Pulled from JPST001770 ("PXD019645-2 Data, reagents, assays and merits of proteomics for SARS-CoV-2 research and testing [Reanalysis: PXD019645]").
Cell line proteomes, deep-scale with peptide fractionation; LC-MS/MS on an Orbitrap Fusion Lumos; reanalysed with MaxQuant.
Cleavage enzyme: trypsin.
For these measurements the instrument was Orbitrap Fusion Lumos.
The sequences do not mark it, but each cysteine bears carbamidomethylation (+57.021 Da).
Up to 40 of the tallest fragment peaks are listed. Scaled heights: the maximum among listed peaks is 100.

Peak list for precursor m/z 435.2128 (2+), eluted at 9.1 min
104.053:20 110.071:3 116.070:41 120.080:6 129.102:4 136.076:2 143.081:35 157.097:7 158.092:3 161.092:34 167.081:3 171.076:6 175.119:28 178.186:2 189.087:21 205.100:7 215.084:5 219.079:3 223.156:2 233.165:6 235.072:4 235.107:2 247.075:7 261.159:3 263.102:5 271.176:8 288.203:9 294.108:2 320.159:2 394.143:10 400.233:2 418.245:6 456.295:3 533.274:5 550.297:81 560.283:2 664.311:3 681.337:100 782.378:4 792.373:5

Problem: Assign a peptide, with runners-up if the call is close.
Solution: {"STMDFIR": "very high"}

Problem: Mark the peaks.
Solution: 681.337 [y5], 550.297 [y4], 161.092 [a2], 175.119 [y1], 189.087 [b2], 104.053 [imm(M)], 394.143 [int. MDF], 288.203 [y2], 271.176 [y2-NH3], 247.075 [int. MD], 171.076 [b2-H2O], 120.080 [imm(F)], 418.245 [y3-NH3], 233.165 [int. FI-CO], 533.274 [y4-NH3], 263.102 [int. DF], 782.378 [y6], 158.092 [y1-NH3], 219.079 [int. MD-CO], 664.311 [y5-NH3], 261.159 [int. FI], 235.107 [int. DF-CO]

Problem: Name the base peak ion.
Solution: The signal at m/z 681.337 is annotated y5: the last 5 residues (MDFIR), charge 1+.